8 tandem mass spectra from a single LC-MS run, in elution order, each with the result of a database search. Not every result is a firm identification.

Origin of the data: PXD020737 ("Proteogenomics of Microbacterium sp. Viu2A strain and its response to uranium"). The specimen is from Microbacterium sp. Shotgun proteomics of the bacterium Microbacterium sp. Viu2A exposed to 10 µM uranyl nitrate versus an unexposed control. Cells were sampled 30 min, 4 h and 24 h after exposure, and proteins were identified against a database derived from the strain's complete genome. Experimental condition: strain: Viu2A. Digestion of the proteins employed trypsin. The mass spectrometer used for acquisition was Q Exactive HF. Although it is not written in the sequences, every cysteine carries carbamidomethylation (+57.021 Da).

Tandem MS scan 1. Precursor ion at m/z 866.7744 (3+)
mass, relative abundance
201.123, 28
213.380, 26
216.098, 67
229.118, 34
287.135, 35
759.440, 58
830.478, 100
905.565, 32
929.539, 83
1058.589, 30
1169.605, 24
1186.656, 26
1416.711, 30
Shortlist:
* VEEPRVEDKVDDQEVATQLLER at M+1 | 90%
Theoretical neutral mass: 2596.2980 Da
Bond coverage: 7 of 21
Neutral mass: 2597.301 Da (M+1 peak)
Residues whose order the peaks leave open: V1-E2, E3-V10, T17-R22
Explained peaks:
- a2, 201.123
- b2, 229.118
- y2-NH3, 287.135
- y6, 759.440
- y7, 830.478
- y8, 929.539
- y9, 1058.589
- y10-NH3, 1169.605
- y10, 1186.656
- y12, 1416.711

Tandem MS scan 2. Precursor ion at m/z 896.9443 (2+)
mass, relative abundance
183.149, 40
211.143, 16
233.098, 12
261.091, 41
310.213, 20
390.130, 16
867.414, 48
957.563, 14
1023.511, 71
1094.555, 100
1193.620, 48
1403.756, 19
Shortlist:
* MEEPIVAGVATDFSQAK | 90%
Theoretical neutral mass: 1791.8713 Da
Bond coverage: 6 of 16
Protein match: Aspartate kinase (NMQ05_13965, A0ACD4B3Z8)
Residues: 257-273
Neutral mass: 1791.874 Da
Residues whose order the peaks leave open: M1-E2, P4-I5, G8-V9, A10-K17
Explained peaks:
- int(PI-CO), 183.149
- int(PI), 211.143
- a2, 233.098
- b2, 261.091
- int(PIV), 310.213
- b3, 390.130
- y8, 867.414
- y10, 1023.511
- y11, 1094.555
- y12, 1193.620
- y14, 1403.756

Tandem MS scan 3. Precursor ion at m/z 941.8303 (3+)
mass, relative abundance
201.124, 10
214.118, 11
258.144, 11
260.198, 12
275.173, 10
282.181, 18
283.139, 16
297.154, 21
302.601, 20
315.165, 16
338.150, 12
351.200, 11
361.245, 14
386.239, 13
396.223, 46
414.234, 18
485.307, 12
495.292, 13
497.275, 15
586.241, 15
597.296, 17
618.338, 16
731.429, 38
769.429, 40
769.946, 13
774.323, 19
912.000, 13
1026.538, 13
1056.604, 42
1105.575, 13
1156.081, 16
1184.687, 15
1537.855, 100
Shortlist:
* VSLGGVTSANN(+0.98)GLDPANAKDPILQETIK | 80%
* VSLGGVTSAN(+0.98)NGLDPANAKDPILQETIK | 10%
Neutral mass: 2822.469 Da
Explained peaks (top candidate):
- int(SL), 201.124
- int(GGV), 214.118
- int(SLG), 258.144
- y2, 260.198
- b3-H2O, 282.181
- int(PAN), 283.139
- int(AKD), 315.165
- y3, 361.245
- a5, 386.239
- b5-H2O, 396.223
- b5, 414.234
- b6-H2O, 495.292
- int(PANAKD), 597.296
- y5, 618.338
- y6, 731.429
- y14 2+, 769.429
- y17 2+, 912.000
- y19 2+, 1026.538
- y9, 1056.604
- y21 2+, 1105.575
- y22 2+, 1156.081
- y10, 1184.687
- y14, 1537.855

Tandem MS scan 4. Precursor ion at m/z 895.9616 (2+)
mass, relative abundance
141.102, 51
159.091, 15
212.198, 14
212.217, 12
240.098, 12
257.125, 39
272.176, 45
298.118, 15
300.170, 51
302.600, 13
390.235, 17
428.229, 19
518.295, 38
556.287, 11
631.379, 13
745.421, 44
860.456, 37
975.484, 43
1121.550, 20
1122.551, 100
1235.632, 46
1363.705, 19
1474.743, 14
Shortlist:
* IWQQIFDN(+0.98)NLGASGVK | 85%
* IWQQIFDNN(+0.98)LGASGVK | 10%
Theoretical neutral mass: 1789.8999 Da
Bond coverage: 10 of 15
Neutral mass: 1789.909 Da
Residues whose order the peaks leave open: I1-W2, G11-A12, S13-K16
Explained peaks (top candidate):
- immonium W, 159.091
- int(QQ), 257.125
- a2, 272.176
- b2, 300.170
- y4, 390.235
- b3, 428.229
- y6, 518.295
- b4, 556.287
- y7, 631.379
- y8, 745.421
- y9, 860.456
- y10, 975.484
- y11, 1122.551
- y12, 1235.632
- y13, 1363.705
- y14-NH3, 1474.743

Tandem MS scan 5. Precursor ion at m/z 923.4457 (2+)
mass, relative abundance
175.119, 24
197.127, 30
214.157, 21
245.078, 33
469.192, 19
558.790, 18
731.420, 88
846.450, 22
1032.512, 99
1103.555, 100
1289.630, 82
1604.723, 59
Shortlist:
* QLDEAWAGEN(+0.98)CGLLLR | 90%
Theoretical neutral mass: 1844.8727 Da
Bond coverage: 7 of 15
Neutral mass: 1844.877 Da
Residues whose order the peaks leave open: Q1-L2, D3-A5, G8-E9, C11-L15
Explained peaks:
- y1, 175.119
- a2, 214.157
- int(DE), 245.078
- b4-NH3, 469.192
- y6, 731.420
- y7, 846.450
- y9, 1032.512
- y10, 1103.555
- y11, 1289.630
- y14, 1604.723

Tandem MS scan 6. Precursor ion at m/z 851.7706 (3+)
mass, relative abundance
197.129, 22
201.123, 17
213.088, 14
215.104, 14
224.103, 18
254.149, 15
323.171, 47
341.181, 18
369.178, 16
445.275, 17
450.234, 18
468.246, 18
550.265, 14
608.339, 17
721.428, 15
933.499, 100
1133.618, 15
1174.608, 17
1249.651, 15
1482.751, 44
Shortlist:
* VN(+0.98)GPVVDIEFPHDSIPDIYNALK | 85%
Theoretical neutral mass: 2552.2799 Da
Bond coverage: 9 of 22
Protein match: F0F1 ATP synthase subunit beta (atpD, A0ACD4B2A3)
Residues: 21-43
Neutral mass: 2552.290 Da
Residues whose order the peaks leave open: V1-N2, G3-P4, V6-F10, P11-D13, S14-I15, P16-D17, N20-K23
Explained peaks:
- int(PV), 197.129
- int(SI), 201.123
- int(PD), 213.088
- b2, 215.104
- int(GPV), 254.149
- a4, 341.181
- b4, 369.178
- y4, 445.275
- b5-H2O, 450.234
- b5, 468.246
- int(PHDSI), 550.265
- y5, 608.339
- y6, 721.428
- y8, 933.499
- y10, 1133.618
- y13, 1482.751

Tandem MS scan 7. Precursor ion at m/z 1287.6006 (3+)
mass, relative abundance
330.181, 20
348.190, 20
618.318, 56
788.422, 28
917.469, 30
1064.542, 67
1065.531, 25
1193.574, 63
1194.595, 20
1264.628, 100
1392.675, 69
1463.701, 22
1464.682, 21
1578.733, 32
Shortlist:
* FVTYEDPDGYVHSAPIDINFDAGAAEFEAVEATAAR at M+2 | 85%
Theoretical neutral mass: 3857.7697 Da
Bond coverage: 10 of 35
Neutral mass: 3859.780 Da (M+2 peak)
Residues whose order the peaks leave open: F1-T3, Y4-F20, G23-A24, A29-V30, E31-R36
Explained peaks:
- b3-H2O, 330.181
- b3, 348.190
- y6, 618.318
- y8, 788.422
- y9, 917.469
- y10, 1064.542
- y11, 1193.574
- y12, 1264.628
- y14, 1392.675
- y15, 1463.701
- y16, 1578.733

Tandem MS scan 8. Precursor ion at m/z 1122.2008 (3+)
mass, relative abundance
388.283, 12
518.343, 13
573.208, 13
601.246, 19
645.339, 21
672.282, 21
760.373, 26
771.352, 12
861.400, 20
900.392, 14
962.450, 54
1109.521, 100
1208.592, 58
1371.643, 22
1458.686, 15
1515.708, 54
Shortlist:
* VADEDAAVELANDTTFGLGSYIFTTDAEQAAR at M+3 | 85%
Theoretical neutral mass: 3360.5634 Da
Bond coverage: 8 of 31
Protein match: NAD-dependent succinate-semialdehyde dehydrogenase (F6W70_03230, A0AAD3X368)
Residues: 370-401
Neutral mass: 3363.581 Da (M+3 peak)
Residues whose order the peaks leave open: V1-A6, L10-I22, T25-D26, A27-R32
Explained peaks:
- b6, 601.246
- y6, 645.339
- b7, 672.282
- b8, 771.352
- y8, 861.400
- b9, 900.392
- y9, 962.450
- y10, 1109.521